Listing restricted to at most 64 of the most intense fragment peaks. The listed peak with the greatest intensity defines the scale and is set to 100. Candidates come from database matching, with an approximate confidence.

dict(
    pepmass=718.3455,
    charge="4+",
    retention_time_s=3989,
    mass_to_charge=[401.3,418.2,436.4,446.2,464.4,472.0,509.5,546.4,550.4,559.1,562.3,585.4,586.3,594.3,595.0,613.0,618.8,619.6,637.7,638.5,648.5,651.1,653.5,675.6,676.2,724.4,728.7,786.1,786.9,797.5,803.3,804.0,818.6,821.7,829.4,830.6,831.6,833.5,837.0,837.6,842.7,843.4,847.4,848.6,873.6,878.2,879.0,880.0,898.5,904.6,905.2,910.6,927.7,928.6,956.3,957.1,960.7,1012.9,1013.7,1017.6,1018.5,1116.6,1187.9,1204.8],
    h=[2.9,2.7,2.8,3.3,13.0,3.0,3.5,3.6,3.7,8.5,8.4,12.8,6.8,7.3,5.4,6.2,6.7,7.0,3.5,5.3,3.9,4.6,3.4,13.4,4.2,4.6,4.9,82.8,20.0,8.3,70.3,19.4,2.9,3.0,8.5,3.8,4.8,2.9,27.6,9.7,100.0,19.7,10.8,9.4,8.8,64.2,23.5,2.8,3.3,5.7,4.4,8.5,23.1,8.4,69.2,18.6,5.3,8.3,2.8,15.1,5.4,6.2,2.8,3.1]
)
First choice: AAGYTPGTQIGVALDC(cam)ASSELFDEGGRK (0.90)
Mods: carbamidomethylation on C16 | Precursor mass error: -0.8 ppm | Cleavages seen: 9 of 27 | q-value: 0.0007 | Source protein: phosphopyruvate hydratase (eno29, Q9LEK6) | Order taken from the database: A1-Y4, P6-Q9, D15-D23, E24-K28
Peak annotations: 446.2: b5-18, 464.4: b5, 546.4: y5, 559.1: b12^2+, 562.3: y15^3+, 651.1: b14^2+, 675.6: y19^3+, 786.1: y14^2+, 803.3: y23^3+, 829.4: b9-18, 830.6: b9-18 iso1, 837.0: y24^3+, 842.7: y15^2+, 847.4: b9, 878.2: y16^2+, 927.7: y17^2+, 956.3: y18^2+, 960.7: b10, 1012.9: y19^2+, 1017.6: b11, 1018.5: b11 iso1, 1116.6: b12, 1187.9: b13

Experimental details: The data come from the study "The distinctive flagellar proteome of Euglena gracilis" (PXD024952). The sample derives from Euglena gracilis. The sample: strain: Z1; medium: Hutner's medium; material: flagellar fraction. The peptides result from digestion with trypsin. These are CID spectra acquired on LTQ Orbitrap Velos. Low-resolution MS/MS; allow 0.5 m/z on fragment masses.